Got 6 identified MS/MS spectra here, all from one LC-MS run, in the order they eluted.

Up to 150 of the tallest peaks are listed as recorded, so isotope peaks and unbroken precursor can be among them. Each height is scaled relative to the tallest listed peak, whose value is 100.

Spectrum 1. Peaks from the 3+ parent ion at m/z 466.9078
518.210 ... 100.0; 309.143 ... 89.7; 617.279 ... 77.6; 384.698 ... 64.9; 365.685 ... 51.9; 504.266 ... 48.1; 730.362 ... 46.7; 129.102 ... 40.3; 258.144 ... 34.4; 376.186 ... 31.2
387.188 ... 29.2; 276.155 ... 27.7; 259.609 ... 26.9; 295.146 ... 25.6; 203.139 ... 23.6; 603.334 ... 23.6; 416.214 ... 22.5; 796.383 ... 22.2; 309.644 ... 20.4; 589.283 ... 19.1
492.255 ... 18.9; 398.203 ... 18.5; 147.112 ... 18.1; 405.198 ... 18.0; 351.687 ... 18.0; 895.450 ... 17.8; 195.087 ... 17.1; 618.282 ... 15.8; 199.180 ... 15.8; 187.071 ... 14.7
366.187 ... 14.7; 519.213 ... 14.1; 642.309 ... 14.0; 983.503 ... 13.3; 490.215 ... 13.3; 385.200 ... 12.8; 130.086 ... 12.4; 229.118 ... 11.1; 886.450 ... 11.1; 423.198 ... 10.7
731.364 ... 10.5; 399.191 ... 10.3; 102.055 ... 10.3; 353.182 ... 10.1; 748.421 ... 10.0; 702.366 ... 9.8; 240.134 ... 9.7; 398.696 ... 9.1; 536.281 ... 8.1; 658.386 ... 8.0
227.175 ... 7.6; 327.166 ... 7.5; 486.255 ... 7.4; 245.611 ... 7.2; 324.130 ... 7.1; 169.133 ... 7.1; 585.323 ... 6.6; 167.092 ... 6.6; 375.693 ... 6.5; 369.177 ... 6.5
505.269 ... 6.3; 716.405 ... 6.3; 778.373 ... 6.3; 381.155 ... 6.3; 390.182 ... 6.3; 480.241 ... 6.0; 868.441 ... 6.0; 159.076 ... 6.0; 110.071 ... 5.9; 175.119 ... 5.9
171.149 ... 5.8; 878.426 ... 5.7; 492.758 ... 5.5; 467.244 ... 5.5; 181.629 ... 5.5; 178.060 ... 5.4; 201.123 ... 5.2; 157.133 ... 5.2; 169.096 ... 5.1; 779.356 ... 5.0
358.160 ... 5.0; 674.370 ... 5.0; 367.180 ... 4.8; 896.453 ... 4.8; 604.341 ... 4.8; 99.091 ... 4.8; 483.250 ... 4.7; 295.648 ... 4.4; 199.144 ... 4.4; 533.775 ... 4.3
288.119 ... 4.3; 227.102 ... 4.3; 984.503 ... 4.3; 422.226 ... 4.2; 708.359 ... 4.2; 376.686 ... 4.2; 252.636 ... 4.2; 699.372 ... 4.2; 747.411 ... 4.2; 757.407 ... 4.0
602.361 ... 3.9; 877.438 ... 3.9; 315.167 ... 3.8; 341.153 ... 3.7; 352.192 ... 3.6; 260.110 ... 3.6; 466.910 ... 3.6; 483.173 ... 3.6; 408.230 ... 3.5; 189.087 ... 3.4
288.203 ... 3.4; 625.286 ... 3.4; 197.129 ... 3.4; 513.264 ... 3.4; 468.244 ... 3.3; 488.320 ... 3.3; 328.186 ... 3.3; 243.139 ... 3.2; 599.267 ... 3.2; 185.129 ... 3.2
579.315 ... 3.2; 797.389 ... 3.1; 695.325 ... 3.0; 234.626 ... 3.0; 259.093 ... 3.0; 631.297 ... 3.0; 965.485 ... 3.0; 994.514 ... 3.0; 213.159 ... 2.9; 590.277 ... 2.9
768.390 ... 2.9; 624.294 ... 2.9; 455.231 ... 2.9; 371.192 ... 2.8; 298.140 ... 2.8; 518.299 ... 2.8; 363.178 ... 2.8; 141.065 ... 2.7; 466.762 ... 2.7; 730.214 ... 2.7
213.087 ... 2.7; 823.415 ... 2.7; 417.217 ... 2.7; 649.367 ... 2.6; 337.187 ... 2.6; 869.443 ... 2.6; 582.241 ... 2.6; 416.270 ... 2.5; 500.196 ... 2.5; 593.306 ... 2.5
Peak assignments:
ion	m/z
y1	147.11
y2	276.16
y3	405.20
y4	504.27
y4(2+)	252.64
y5	603.33
y6	674.37
y7	757.41
y8	886.45
y9	983.50
y9(2+)	492.26
b3	315.17
b4	416.21
b5	513.26
b6	642.31
b7(2+)	363.18
b8	796.38
b8(2+)	398.70
b9	895.45
b10	994.51
y1-18	129.10
y1-17	130.09
y2-18	258.14
y3-18	387.19
y4-18	486.26
y5-18	585.32
y8-18	868.44
y9-18	965.49
y9-18(2+)	483.25
y10-18(2+)	533.78
b2-17	169.10
b3-17	298.14
b4-18	398.20
b4-17	399.19
b6-18	624.29
b6-17	625.29
b8-18	778.37
b8-17	779.36
b8-17(2+)	390.18
b9-18	877.44
b9-17	878.43
a8	768.39
prec(3+)	466.91
internal-GET	288.12
internal-VVE	328.19
internal-VEE	358.16
internal-PET[Dehydrated]AV	480.24
internal-PET[Dehydrated]AVV	579.32
imm. E	102.06
b4 13C	417.22
prec(3+) 13C	467.24
y9(2+) 13C	492.76
y4 13C	505.27
y5 13C	604.34
b8 13C	797.39
y8-18 13C	869.44
b9 13C	896.45
y9 13C	984.50
Peptide matches:
- KGETPET[Dehydrated]AVVEEK	very likely, 90%
Protein: Plasma membrane-associated cation-binding protein 1 (PCAP1, Q96262)
Residues: 174-186
Residues whose order the peaks leave open: K1-E3

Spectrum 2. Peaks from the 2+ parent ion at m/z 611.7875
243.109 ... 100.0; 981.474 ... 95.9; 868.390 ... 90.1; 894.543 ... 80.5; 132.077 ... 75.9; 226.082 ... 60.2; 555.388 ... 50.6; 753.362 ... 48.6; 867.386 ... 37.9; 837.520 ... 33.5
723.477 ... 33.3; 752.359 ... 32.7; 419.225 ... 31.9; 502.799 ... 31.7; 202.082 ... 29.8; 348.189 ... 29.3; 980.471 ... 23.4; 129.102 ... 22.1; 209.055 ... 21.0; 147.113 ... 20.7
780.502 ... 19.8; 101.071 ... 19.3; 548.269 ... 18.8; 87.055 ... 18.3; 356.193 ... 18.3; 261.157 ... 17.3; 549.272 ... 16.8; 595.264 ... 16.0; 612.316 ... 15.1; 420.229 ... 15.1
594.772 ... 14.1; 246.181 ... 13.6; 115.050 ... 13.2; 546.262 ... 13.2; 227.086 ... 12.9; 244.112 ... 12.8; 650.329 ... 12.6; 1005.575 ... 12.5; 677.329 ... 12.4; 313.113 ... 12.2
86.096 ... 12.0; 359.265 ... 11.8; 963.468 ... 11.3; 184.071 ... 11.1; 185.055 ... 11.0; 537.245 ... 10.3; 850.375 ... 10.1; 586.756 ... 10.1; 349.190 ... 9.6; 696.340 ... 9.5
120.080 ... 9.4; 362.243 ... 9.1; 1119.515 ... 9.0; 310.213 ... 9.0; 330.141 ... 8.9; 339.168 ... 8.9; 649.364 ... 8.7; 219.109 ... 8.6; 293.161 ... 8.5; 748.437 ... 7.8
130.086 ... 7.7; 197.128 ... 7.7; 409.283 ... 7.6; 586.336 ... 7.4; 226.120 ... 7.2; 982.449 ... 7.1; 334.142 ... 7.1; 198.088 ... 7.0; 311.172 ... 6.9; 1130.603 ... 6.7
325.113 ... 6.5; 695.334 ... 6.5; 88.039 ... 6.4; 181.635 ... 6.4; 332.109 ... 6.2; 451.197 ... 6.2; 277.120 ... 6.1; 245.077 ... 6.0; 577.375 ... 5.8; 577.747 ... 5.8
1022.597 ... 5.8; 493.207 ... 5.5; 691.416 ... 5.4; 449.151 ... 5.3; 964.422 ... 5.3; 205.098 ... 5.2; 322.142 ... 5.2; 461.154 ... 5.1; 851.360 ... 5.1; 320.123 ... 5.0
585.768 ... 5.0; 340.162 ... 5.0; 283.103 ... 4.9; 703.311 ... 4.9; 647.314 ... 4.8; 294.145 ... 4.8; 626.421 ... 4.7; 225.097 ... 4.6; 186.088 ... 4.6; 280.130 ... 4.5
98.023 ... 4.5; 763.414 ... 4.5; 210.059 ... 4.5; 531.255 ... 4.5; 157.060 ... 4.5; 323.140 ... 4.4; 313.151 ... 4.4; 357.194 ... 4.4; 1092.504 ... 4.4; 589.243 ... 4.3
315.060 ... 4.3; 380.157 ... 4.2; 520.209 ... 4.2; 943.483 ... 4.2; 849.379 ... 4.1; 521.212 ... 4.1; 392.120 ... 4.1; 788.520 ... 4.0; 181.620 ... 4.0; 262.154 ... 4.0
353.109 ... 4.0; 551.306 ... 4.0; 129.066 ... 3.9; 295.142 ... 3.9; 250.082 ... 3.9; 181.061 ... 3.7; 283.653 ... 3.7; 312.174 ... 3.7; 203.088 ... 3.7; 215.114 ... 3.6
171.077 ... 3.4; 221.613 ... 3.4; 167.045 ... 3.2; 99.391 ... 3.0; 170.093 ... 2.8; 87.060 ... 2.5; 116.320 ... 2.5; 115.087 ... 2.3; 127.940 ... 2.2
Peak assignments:
ion	m/z
y1	147.11
y2	261.16
y3	348.19
y4	419.23
y5	548.27
y6	695.33
y7	752.36
y8	867.39
y9	980.47
b2	243.11
b3	356.19
y1-18	129.10
y1-17	130.09
y6-18	677.33
y8-18	849.38
b2-18	225.10
b2-17	226.08
b3-17	339.17
a1	87.06
a2	215.11
internal-DGF	320.12
internal-GFE	334.14
imm. L/I	86.10
imm. D	88.04
imm. Q	101.07
imm. F	120.08
b2-17 13C	227.09
b2 13C	244.11
y3 13C	349.19
b3 13C	357.19
y4 13C	420.23
Peptide matches:
- NQLDGFEASNK	near certain, 99%
Residues whose order the peaks leave open: N1-Q2

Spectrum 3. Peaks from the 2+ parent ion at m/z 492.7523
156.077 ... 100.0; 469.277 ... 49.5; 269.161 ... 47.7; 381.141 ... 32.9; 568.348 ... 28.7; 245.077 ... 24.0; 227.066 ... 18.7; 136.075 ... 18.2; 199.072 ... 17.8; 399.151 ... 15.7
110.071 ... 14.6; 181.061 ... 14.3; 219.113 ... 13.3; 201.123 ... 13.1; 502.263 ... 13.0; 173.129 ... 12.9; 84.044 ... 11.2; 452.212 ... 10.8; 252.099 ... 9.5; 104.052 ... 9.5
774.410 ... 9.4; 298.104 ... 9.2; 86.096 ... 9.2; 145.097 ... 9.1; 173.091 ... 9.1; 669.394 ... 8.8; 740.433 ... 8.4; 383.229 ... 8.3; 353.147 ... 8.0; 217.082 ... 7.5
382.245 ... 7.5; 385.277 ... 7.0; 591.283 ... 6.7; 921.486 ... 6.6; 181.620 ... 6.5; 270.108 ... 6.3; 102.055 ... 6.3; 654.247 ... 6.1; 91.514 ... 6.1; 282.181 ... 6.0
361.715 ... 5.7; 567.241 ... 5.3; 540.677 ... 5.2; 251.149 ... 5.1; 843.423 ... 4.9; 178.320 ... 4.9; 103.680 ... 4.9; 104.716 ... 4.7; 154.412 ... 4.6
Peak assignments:
ion	m/z
y1	156.08
y2	269.16
y3	382.25
y4	469.28
y5	568.35
y6	669.39
y7	740.43
b2	245.08
y2-18	251.15
y7-18(2+)	361.72
b2-18	227.07
b3-18	298.10
b4-18	399.15
a1	102.06
a2	217.08
internal-AT-28	145.10
internal-AT	173.09
internal-TV-28	173.13
internal-TV	201.12
imm. E-18	84.04
imm. L/I	86.10
imm. H	110.07
Peptide matches:
- EDATVSIIH	near certain, 99%
Residues whose order the peaks leave open: E1-D2

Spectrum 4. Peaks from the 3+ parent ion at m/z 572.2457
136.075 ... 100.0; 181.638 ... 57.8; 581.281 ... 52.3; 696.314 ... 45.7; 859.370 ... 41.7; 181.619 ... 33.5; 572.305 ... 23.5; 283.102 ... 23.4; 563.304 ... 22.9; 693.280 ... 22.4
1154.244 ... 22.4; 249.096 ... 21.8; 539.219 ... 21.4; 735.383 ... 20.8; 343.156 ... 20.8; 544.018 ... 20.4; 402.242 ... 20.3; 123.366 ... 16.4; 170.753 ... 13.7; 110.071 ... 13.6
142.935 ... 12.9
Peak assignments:
ion	m/z
y4	581.28
y5	696.31
y6	859.37
b5	539.22
b2-18	249.10
imm. H	110.07
imm. Y	136.08
Peptide matches:
- EHGNTPGYYDGRYW	very likely, 90%
Residues whose order the peaks leave open: E1-T5, P6-Y8, G11-W14

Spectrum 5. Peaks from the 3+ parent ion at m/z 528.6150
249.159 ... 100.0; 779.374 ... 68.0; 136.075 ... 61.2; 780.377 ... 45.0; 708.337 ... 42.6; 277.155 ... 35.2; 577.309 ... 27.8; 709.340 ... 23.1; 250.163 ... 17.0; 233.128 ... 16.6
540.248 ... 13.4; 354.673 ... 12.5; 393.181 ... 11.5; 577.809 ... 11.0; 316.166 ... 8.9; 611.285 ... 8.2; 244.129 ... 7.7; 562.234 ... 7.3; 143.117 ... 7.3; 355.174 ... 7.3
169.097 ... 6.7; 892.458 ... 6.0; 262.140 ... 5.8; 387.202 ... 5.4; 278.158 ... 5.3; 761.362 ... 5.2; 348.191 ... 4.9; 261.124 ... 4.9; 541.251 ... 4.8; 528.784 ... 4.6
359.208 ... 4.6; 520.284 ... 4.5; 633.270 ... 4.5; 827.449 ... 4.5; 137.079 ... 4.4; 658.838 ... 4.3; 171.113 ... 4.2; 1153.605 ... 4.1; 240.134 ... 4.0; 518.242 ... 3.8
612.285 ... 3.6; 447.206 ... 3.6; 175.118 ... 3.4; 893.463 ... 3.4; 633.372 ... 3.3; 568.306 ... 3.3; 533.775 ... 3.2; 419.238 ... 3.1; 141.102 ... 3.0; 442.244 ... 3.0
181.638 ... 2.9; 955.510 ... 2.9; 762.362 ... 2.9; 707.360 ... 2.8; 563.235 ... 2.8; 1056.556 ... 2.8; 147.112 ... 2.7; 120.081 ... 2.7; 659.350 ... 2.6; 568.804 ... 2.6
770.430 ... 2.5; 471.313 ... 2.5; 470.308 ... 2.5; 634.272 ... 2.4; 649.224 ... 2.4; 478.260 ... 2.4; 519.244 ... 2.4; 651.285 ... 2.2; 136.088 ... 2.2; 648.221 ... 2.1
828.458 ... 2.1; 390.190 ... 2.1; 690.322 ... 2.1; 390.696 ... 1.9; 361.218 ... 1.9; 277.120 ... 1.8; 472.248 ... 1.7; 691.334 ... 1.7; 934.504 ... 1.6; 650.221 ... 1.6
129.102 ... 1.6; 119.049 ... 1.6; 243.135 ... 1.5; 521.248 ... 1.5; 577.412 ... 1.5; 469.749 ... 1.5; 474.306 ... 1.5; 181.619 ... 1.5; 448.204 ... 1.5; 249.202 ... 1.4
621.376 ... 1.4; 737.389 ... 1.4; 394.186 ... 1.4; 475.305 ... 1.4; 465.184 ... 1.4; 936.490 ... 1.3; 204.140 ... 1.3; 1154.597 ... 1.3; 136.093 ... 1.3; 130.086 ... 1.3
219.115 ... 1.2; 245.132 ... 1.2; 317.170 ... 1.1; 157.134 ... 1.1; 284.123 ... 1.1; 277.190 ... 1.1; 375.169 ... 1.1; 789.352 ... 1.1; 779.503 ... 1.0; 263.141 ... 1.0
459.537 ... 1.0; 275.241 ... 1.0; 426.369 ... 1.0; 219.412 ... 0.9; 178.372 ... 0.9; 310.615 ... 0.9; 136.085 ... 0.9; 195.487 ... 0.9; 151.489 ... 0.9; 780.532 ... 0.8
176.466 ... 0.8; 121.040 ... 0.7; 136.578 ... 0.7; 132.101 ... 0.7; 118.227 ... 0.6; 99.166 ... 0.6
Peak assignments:
ion	m/z
y1	175.12
y3	419.24
y4	520.28
y5	633.37
y6	770.43
y7	827.45
y8	955.51
y8(2+)	478.26
y9	1056.56
y10	1153.61
y10(2+)	577.31
y11(2+)	658.84
y12(2+)	707.36
b2	171.11
y8-17(2+)	469.75
y10-18(2+)	568.31
a2	143.12
internal-PTQGH	521.25
imm. F	120.08
imm. Y	136.08
y10-18(2+) 13C	568.80
y10(2+) 13C	577.81
y7 13C	828.46
Peptide matches:
- AVPYPTQGHITPFR	near certain, 99%
Residues whose order the peaks leave open: A1-V2, P12-F13

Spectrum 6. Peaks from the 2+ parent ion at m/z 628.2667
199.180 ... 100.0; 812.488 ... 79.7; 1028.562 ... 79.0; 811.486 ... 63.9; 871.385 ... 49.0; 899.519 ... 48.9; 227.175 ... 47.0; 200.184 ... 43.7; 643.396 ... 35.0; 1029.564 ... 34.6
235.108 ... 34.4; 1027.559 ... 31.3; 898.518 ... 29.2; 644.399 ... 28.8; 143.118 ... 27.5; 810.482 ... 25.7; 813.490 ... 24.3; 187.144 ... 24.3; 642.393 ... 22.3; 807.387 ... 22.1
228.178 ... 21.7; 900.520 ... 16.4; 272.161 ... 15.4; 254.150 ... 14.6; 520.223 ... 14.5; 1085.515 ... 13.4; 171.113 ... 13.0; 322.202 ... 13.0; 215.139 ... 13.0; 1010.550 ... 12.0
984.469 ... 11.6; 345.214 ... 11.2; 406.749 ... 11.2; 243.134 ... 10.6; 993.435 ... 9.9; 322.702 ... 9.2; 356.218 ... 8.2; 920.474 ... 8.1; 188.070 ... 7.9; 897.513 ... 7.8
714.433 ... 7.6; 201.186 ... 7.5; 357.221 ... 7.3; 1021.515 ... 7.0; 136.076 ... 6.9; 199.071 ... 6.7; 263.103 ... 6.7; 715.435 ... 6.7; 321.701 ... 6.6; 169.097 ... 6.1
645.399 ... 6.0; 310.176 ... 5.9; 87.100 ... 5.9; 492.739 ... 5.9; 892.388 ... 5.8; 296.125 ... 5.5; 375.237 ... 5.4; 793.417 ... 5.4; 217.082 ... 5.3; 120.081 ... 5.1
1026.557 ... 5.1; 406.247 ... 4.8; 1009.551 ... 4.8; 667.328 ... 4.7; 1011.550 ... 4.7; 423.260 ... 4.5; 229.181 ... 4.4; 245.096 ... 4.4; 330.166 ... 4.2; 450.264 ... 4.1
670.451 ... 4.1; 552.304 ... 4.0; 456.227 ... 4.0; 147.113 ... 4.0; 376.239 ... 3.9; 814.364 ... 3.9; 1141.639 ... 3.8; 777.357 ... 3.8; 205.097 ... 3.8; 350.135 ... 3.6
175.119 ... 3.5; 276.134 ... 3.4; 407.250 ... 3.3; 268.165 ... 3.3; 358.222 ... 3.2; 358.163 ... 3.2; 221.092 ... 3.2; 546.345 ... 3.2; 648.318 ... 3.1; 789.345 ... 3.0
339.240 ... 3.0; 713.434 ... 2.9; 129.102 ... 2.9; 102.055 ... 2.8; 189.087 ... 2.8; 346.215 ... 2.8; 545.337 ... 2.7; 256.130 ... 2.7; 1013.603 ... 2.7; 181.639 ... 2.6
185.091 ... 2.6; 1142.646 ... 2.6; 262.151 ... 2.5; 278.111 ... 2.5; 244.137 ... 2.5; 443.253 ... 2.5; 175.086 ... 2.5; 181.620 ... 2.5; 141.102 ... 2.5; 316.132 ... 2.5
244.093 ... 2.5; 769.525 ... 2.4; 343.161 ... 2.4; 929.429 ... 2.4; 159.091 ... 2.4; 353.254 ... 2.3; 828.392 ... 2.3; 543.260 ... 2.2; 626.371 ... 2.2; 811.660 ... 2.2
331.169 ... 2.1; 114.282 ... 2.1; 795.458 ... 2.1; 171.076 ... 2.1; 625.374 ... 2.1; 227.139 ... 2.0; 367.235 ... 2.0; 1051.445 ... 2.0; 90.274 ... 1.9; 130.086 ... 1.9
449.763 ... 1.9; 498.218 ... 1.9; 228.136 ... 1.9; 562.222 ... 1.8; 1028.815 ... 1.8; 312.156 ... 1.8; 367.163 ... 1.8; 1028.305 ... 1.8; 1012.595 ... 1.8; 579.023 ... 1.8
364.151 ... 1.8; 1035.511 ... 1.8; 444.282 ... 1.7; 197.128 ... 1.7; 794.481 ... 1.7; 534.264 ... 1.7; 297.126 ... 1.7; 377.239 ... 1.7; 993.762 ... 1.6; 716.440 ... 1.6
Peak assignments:
ion	m/z
y1	205.10
y2	276.13
y4	520.22
y5	648.32
y6	777.36
y7	892.39
y8	993.44
b2	263.10
b3	364.15
b9	1051.45
y4-64	456.23
y7-64	828.39
a2	235.11
imm. E	102.06
imm. F	120.08
imm. W	159.09
Peptide matches:
- DFTDEKPM[Oxidation]AW	very likely, 85%
- other	long shot, 15%
Residues whose order the peaks leave open: D1-F2, P7-M8

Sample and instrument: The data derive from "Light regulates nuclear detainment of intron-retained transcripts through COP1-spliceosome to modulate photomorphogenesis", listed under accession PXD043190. Organism of origin: Arabidopsis thaliana. Conditions of this sample: genotype: DCS1 overexpression (YFP tag); treatment: immunoprecipitation bait DCS1 (YFP tag). Cleavage enzyme: trypsin. Which instrument and fragmentation? Orbitrap Fusion and HCD.